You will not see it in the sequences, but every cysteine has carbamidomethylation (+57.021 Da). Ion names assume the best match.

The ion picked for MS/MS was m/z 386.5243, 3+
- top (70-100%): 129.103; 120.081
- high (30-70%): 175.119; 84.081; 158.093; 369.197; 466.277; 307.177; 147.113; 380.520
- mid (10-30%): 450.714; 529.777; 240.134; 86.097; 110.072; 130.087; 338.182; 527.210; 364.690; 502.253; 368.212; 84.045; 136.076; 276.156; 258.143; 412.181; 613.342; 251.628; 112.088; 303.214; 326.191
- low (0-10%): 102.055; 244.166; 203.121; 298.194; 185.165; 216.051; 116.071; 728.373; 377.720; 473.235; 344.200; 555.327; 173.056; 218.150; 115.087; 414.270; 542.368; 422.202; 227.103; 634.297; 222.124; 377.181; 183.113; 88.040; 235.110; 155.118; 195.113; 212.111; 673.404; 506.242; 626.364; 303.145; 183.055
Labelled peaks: 84.045 [E-18 immonium], 84.081 [K-17 immonium], 88.040 [D immonium], 102.055 [a1], 112.088 [R-17 immonium], 120.081 [F immonium], 129.103 [y1-18], 130.087 [y1-17], 136.076 [Y immonium], 147.113 [y1], 240.134 [b2-18], 258.143 [b2], 303.214 [y2], 307.177 [y4^2], 364.690 [y5^2], 380.520 [precursor-18^3], 412.181 [b4-18], 422.202 [y6^2], 450.714 [y7^2], 466.277 [y3], 527.210 [b5-18], 613.342 [y4], 728.373 [y5]
Match: EKGDDFYRK - 99%
PTMs: none | Chemical formula: C51H76N14O17 | Precursor mass error: -0.2 ppm | Explained intensity: 54% | Bonds covered: 7 of 8 | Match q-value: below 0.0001 | From protein: Uncharacterized protein (Esi_0189_0025, D7FPF1) | Species: Ectocarpus siliculosus

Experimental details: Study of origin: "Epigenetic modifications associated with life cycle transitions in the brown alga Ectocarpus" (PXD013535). Origin (species): Ectocarpus siliculosus. Experimental condition: strain: Ec32; material: histones from isolated nuclei; extract: acid-extracted histones, SDS-PAGE gel band, protease digest. Peptides were generated by digestion with trypsin. Fragmentation: HCD; instrument: Q Exactive HF-X.